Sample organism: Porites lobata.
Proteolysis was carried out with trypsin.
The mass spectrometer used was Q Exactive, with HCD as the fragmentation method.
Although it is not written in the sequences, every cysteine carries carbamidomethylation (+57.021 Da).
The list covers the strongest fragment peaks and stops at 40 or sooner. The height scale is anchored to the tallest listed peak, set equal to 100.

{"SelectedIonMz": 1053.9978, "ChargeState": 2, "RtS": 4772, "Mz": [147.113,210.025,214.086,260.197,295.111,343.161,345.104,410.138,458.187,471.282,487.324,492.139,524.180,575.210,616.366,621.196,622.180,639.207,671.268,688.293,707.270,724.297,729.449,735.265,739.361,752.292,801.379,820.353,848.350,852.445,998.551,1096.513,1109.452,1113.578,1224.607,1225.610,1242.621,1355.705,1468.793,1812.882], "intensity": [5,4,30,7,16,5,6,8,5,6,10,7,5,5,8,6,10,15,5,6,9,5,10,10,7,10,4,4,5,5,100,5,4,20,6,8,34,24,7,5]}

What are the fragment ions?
{"y1 +K": 147.113, "y2 +I": 260.197, "y4 +NL": 487.324, "y5 +E": 616.366, "y6 +I": 729.449, "y9 +PGD": 998.551, "y10 +D": 1113.578, "y11 +E": 1242.621, "y12 +I": 1355.705, "y13 +L": 1468.793, "y16 +DND": 1812.882, "b2 +FM(ox)": 295.111, "b3 +D": 410.138, "b4 +N": 524.180, "b5 +D": 639.207, "b6 +L": 752.292, "b9 +IED": 1109.452, "y11-H2O": 1224.607, "b5-CH4SO": 575.210, "b5-H2O": 621.196, "b5-NH3": 622.180, "b6-CH4SO": 688.293, "b6-NH3": 735.265, "b7-CH4SO": 801.379, "b7-NH3": 848.350, "a6": 724.297, "internal NDL": 343.161, "internal DND": 345.104, "internal DNDL": 458.187, "internal M(ox)DND": 492.139, "y11-H2O+i": 1225.610}

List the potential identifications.
1. FM(ox)DNDLIEDPGDIENLIK - 0.99

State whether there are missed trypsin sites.
No missed cleavages.

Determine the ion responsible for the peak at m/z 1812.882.
The peak at m/z 1812.882 is y16: the last 16 residues (DNDLIEDPGDIENLIK), charge 1+.

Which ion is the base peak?
The ion observed at m/z 998.551 is y9. It represents the last 9 residues (PGDIENLIK), charge 1+.

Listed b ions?
b2, b3, b4, b5, b6 and b9.